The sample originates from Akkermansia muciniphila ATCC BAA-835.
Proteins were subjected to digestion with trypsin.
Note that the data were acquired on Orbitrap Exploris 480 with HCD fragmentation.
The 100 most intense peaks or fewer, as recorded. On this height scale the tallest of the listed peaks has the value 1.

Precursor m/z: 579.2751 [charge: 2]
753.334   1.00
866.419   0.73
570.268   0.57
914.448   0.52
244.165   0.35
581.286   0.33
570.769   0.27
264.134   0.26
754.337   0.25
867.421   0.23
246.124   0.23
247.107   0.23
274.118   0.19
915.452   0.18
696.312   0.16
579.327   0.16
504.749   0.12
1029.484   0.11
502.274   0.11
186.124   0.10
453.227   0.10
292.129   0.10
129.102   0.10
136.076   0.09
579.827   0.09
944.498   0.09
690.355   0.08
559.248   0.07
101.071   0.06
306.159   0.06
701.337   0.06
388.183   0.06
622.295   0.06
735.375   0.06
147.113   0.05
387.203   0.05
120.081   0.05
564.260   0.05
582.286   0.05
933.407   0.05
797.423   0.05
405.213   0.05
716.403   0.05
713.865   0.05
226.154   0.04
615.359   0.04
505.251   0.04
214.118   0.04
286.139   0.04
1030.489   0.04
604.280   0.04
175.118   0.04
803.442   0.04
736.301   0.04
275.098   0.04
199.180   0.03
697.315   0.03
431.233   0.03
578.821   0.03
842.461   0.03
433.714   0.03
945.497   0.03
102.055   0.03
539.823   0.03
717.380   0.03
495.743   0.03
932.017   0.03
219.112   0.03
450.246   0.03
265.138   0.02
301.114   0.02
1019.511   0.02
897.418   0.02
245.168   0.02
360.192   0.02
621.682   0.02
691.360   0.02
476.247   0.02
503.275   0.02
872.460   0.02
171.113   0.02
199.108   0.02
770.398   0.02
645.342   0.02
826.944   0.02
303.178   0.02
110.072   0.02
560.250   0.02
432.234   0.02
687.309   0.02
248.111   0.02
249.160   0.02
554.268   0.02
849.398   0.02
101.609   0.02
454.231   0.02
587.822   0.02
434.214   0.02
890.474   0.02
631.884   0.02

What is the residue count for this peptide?
It has 9 residues.

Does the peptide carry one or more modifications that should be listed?
No modifications to list.

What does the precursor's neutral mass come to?
Subtract 1.00728 from the m/z and multiply the result by 2: 1156.536 Da.

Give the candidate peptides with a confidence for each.
QYLGDQFRM
Reliability: 0.99

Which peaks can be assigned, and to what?
a1 = 101.071; immonium F = 120.081; immonium Y = 136.076; int(LG) = 171.113; a2 = 264.134; a2 isotope = 265.138; b2-H2O = 274.118; int(LGD) = 286.139; b2 = 292.129; int(GDQ) = 301.114; y2 = 306.159; b3-H2O = 387.203; b3-NH3 = 388.183; b3 = 405.213; int(QFR) = 432.234; y7++ = 433.714; y7++ isotope = 434.214; y3 = 453.227; y3 isotope = 454.231; b8-H2O++ = 495.743; b8++ = 504.749; b8++ isotope = 505.251; b5-H2O = 559.248; b5-H2O isotope = 560.250; y4-NH3 = 564.260; precursor-H2O++ = 570.268; precursor-H2O++ isotope = 570.769; y4 = 581.286; y4 isotope = 582.286; b6-H2O = 687.309; y5 = 696.312; y5 isotope = 697.315; y6-NH3 = 736.301; y6 = 753.334; y6 isotope = 754.337; y7-NH3 = 849.398; y7 = 866.419; y7 isotope = 867.421; y8 = 1029.484; y8 isotope = 1030.489
Another precursor seems to contribute: FLRGTDISETLANAAR, 3+, precursor 578.98. Ions: y1 = 175.118; y4 = 431.233; y5 = 502.274; y6 = 615.359; b6 = 690.355; y7 = 716.403; b7 = 803.442; b8 = 890.474; b9 = 1019.511